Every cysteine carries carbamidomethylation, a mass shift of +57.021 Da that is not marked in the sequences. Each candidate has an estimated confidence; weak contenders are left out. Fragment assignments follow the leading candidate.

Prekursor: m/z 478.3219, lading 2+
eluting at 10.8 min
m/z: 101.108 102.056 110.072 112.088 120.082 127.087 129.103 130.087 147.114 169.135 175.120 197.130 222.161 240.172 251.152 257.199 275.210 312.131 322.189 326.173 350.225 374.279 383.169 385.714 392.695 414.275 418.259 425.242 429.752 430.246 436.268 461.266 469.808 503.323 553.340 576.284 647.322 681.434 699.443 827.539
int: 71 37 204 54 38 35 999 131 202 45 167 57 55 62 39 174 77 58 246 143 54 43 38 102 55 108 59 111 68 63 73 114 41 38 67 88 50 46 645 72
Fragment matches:
mz,ion
147.114,y1 +K
275.210,y2 +K
374.279,y3 +V
503.323,y4 +E
699.443,y6 +PV
350.225,y6 2+
827.539,y7 +K
414.275,y7 2+
257.199,b2 +KK
681.434,b6
129.103,y1-H2O
130.087,y1-NH3
240.172,b2-NH3
101.108,a1
469.808,precursor-NH3 2+
326.173,int PVE
425.242,int PVEV
553.340,int PVEVK
102.056,imm(E)
Best hit: KKPVEVKK (99%)
Protein: FACT complex subunit SSRP1 (SSRP1, Q08945)
Residues: 533-540
Species: Homo sapiens
Neutral mass: 954.629 Da

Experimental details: This one is from Homo sapiens. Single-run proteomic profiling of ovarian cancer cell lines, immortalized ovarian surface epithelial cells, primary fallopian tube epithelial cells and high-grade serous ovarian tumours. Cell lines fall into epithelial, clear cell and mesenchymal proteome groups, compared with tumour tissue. Experimental condition: material: cell line; strain: IOSE397. The protease here was trypsin. The method of fragmentation was HCD.